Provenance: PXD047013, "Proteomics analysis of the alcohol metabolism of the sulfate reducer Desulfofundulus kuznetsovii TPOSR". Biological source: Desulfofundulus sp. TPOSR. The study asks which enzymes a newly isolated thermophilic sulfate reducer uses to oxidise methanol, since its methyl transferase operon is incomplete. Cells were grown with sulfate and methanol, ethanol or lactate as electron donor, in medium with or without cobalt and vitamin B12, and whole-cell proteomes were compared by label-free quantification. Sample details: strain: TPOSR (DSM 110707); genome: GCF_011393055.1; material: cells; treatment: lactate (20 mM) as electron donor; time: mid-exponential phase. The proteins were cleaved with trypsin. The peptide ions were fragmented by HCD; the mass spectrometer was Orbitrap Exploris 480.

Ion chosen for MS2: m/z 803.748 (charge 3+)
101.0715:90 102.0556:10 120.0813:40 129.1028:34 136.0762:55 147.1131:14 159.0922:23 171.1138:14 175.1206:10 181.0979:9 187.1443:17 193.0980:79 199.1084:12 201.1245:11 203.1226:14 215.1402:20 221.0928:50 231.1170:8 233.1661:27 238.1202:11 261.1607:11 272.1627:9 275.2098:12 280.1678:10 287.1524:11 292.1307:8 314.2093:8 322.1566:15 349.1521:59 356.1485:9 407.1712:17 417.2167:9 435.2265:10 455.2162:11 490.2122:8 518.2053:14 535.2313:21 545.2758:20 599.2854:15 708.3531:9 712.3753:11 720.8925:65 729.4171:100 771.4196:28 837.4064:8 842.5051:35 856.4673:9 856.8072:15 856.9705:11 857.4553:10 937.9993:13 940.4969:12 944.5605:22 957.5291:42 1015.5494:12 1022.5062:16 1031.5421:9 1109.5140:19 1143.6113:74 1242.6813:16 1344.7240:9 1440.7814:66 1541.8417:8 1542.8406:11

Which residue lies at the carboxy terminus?
Lysine [K].

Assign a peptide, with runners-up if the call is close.
GYQWYGLTPTVWDIPEEVKK
Reliability: very strong

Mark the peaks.
729.4171: y6, 101.0715: Q immonium, 193.0980: a2, 1143.6113: y9, 1440.7814: y12, 720.8925: y12²⁺, 349.1521: b3, 136.0762: Y immonium, 221.0928: b2, 957.5291: y8, 842.5051: y7, 129.1028: y1-H2O, 771.4196: y13²⁺, 159.0922: W immonium, 535.2313: b4, 215.1402: internal LT, 407.1712: internal WYG, 187.1443: internal LT-CO, 1242.6813: y10, 599.2854: internal PTVWD, 147.1131: y1, 518.2053: b4-NH3, 171.1138: internal GL, 937.9993: y16²⁺, 199.1084: internal TP, 275.2098: y2, 940.4969: y8-NH3, 856.9705: y15²⁺ M+1, 201.1245: internal TV, 1542.8406: y13 M+1, 455.2162: internal DIPE, 102.0556: E immonium, 435.2265: internal YGLT, 356.1485: internal PEE, 856.4673: y15²⁺, 272.1627: internal GLT, 181.0979: internal TP-H2O, 292.1307: internal YQ, 1541.8417: y13

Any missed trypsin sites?
The peptide has 1, after K19.